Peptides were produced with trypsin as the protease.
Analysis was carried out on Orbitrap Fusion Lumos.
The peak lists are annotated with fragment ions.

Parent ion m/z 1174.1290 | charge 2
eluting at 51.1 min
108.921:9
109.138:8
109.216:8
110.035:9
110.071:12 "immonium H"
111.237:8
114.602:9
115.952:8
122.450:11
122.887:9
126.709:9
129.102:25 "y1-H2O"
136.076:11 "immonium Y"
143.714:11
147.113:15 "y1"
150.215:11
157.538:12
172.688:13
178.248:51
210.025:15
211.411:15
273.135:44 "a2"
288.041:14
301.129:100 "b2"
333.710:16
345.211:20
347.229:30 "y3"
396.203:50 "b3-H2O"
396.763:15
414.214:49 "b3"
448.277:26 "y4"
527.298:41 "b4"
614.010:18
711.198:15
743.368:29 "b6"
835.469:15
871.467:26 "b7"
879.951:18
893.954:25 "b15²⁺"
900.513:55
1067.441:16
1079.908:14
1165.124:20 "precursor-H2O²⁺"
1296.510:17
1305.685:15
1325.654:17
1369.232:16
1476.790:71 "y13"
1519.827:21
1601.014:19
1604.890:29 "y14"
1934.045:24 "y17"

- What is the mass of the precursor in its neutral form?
  M = (m/z − 1.00728) × 2 = 2346.243 Da.

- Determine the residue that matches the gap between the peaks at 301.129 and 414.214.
  For a gap of 113.085, the match is leucine or isoleucine (L/I), with residue mass 113.084.

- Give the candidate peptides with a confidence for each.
  HYIITDKPLEDSLNFLTSIK
Probability: 99%